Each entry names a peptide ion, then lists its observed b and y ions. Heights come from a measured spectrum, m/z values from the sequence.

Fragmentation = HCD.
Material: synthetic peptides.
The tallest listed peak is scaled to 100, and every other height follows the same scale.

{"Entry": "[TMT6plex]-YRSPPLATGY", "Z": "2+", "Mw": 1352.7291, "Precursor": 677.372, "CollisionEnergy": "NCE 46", "mz": [182.081,239.103,340.150,393.234,415.740,472.282,507.800,549.335,558.324,621.324,636.367,718.377,830.472,943.556,961.510,1014.593], "intensity": [73.9,43.5,4.3,30.4,100.0,32.6,10.9,34.8,4.3,4.3,13.0,19.6,10.9,17.4,4.3,4.3], "ann": ["y1","y2","y3","b1","b5^2+","b6^2+","b7^2+","b2","b8^2+","y6","b3","y7","b5","b6","y9","b7"]}

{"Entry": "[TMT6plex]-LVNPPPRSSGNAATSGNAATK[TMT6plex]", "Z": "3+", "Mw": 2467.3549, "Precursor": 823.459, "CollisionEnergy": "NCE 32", "mz": [343.254,376.276,442.323,477.323,502.316,545.832,548.361,556.366,617.859,619.398,653.418,674.880,710.399,733.441,745.917,790.462,796.441,839.957,859.953,868.468,877.494,908.479,925.490,957.006,961.008,978.542,996.527,1003.625,1014.027,1047.051,1049.579,1063.561,1090.657,1120.616,1234.659,1291.680,1378.712,1465.744], "intensity": [82.0,41.0,53.0,34.0,6.0,1.0,26.0,100.0,1.0,17.0,10.0,4.0,8.0,7.0,8.0,13.0,5.0,4.0,5.0,4.0,19.0,13.0,16.0,64.0,9.0,14.0,8.0,4.0,29.0,4.0,10.0,25.0,5.0,16.0,2.0,3.0,2.0,4.0], "ann": ["b1","y1","b2","y2","b7^2+","b8^2+","y3","b3","b10^2+","y4","b4","b11^2+","b12^2+","y5","b13^2+","y6","b14^2+","b15^2+","y16^2+","b16^2+","y7","y17^2+","b17^2+","y18^2+","b18^2+","y8","b19^2+","b7","y19^2+","b20^2+","y9","y20^2+","b8","y10","y11","y12","y13","y14"]}

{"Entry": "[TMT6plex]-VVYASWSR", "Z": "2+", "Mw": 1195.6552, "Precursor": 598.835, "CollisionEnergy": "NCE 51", "mz": [175.119,262.151,329.239,428.307,448.230,535.262,591.370,606.299,662.407,749.440,769.363,868.431], "intensity": [73.0,12.0,100.0,88.0,5.0,5.0,56.0,4.0,22.0,7.0,4.0,3.0], "ann": ["y1","y2","b1","b2","y3","y4","b3","y5","b4","b5","y6","y7"]}

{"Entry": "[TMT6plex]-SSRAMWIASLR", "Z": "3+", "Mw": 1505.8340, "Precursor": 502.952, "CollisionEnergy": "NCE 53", "mz": [175.119,280.671,288.203,316.190,317.202,375.235,381.710,404.234,446.272,474.260,474.750,559.356,762.413,876.476,947.513,948.492], "intensity": [100.0,25.0,8.9,8.9,23.2,10.7,14.3,17.9,25.0,5.4,17.9,16.1,3.6,5.4,3.6,3.6], "ann": ["y1","b3^2+","y2","b4^2+","b1","y3","b5^2+","b2","y4","y8^2+","b6^2+","y5","b5","y7","y8","b6"]}

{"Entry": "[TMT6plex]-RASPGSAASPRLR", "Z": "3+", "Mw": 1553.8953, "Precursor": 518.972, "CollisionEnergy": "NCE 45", "mz": [175.119,193.639,229.158,271.182,272.674,288.203,314.698,349.711,350.217,386.271,393.227,428.746,429.251,464.264,506.288,507.780,541.357,549.804,628.389,698.415,699.426,770.463,785.447], "intensity": [100.0,23.0,17.0,34.0,26.0,22.0,12.0,16.0,20.0,20.0,50.0,43.0,44.0,36.0,22.0,22.0,14.0,14.0,14.0,12.0,26.0,13.0,15.0], "ann": ["y1","b1^2+","b2^2+","y4^2+","b3^2+","y2","y5^2+","b5^2+","y6^2+","b1","b6^2+","b7^2+","y8^2+","b8^2+","y10^2+","b9^2+","y4","y11^2+","y5","b5","y6","y7","b6"]}

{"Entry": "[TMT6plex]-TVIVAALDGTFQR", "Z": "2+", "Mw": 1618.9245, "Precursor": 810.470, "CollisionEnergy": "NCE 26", "mz": [175.119,303.178,331.218,430.286,450.246,543.370,608.315,642.439,713.476,723.342,784.513,836.426,897.597,907.463,978.500,1012.624,1069.646,1077.569,1170.693,1190.653,1289.721,1317.762,1445.820], "intensity": [16.0,2.0,20.0,28.0,2.0,29.0,100.0,28.0,17.0,6.0,16.0,9.0,10.0,13.0,24.0,66.0,2.0,23.0,5.0,20.0,12.0,2.0,4.0], "ann": ["y1","y2","b1","b2","y3","b3","y5","b4","b5","y6","b6","y7","b7","y8","y9","b8","b9","y10","b10","y11","y12","b11","b12"]}

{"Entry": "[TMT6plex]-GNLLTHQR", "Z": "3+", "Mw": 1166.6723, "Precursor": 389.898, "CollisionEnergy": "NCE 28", "mz": [175.119,220.622,271.146,287.192,303.178,327.688,401.235,440.236,514.319,541.284,627.403,654.368,728.450], "intensity": [11.0,18.0,14.0,2.0,15.0,3.0,62.0,38.0,100.0,87.0,15.0,9.0,5.0], "ann": ["y1","y3^2+","y4^2+","b1","y2","y5^2+","b2","y3","b3","y4","b4","y5","b5"]}

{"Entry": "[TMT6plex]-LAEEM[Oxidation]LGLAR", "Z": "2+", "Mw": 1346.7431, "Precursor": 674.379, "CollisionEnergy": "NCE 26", "mz": [175.119,343.254,414.291,416.262,529.346,543.334,672.377,676.381,805.424,819.412,989.518,1005.503,1102.602,1173.639], "intensity": [100.0,82.0,29.0,16.0,8.0,46.0,53.0,19.0,22.0,25.0,35.0,52.0,18.0,39.0], "ann": ["y1","b1","b2","y4","y5","b3","b4","y6","y7","b5","b7","y9","b8","b9"]}

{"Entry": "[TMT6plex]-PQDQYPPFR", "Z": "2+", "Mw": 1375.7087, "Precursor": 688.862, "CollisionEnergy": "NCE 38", "mz": [175.119,322.187,327.223,419.240,455.282,516.293,570.308,679.356,698.367,807.415,861.430,922.442,958.483,1050.500], "intensity": [62.0,3.0,1.0,9.0,20.0,57.0,100.0,16.0,84.0,71.0,67.0,10.0,4.0,5.0], "ann": ["y1","y2","b1","y3","b2","y4","b3","y5","b4","y6","b5","y7","b6","y8"]}

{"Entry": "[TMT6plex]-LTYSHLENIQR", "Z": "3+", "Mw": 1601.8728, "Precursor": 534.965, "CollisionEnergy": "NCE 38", "mz": [175.119,303.178,343.254,416.232,444.302,455.249,472.774,498.765,530.305,537.295,594.317,607.365,650.859,659.347,694.397,772.431,831.456,909.490,996.522], "intensity": [25.3,8.0,10.7,30.7,26.7,13.3,6.7,6.7,32.0,10.7,12.0,42.7,2.7,81.3,100.0,74.7,9.3,8.0,4.0], "ann": ["y1","y2","b1","b5^2+","b2","y7^2+","b6^2+","y8^2+","y4","b7^2+","b8^2+","b3","b9^2+","y5","b4","y6","b5","y7","y8"]}

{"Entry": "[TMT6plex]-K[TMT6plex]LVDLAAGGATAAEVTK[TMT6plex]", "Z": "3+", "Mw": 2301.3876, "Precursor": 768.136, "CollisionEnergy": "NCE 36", "mz": [239.165,294.218,350.760,376.276,400.294,457.807,477.323,514.349,549.868,576.392,585.387,587.428,613.897,642.408,677.927,700.512,705.434,728.450,763.969,776.472,799.488,847.509,864.009,914.608,948.556,1019.593,1027.692,1076.615,1098.729,1133.636,1169.766,1204.673,1226.787,1275.711,1283.809,1354.846,1388.795,1503.822], "intensity": [1.0,3.0,6.0,51.0,11.0,100.0,55.0,43.0,73.0,38.0,45.0,6.0,35.0,66.0,51.0,4.0,39.0,32.0,11.0,47.0,9.0,28.0,10.0,16.0,20.0,6.0,8.0,6.0,12.0,15.0,7.0,9.0,4.0,4.0,5.0,4.0,4.0,1.0], "ann": ["y2^2+","b1^2+","b2^2+","y1","b3^2+","b4^2+","y2","b5^2+","b6^2+","y3","b7^2+","b1","b8^2+","b9^2+","b10^2+","b2","y4","b11^2+","b12^2+","y5","b13^2+","y6","b14^2+","b4","y7","y8","b5","y9","b6","y10","b7","y11","b8","y12","b9","b10","y13","y14"]}

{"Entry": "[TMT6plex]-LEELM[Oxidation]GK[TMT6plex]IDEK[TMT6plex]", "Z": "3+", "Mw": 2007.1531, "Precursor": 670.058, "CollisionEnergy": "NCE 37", "mz": [343.254,376.276,472.297,505.318,545.847,574.358,601.339,620.345,638.373,647.876,694.915,704.418,714.424,733.429,752.428,768.939,816.950,833.460,861.459,1147.709], "intensity": [38.0,39.2,40.5,100.0,10.1,40.5,83.5,35.4,8.9,5.1,3.8,3.8,26.6,24.0,13.9,3.8,8.9,7.6,3.8,6.3], "ann": ["b1","y1","b2","y2","y5^2+","y6^2+","b3","y3","b7^2+","y7^2+","b8^2+","y8^2+","b4","y4","b9^2+","y9^2+","b10^2+","y10^2+","b5","y6"]}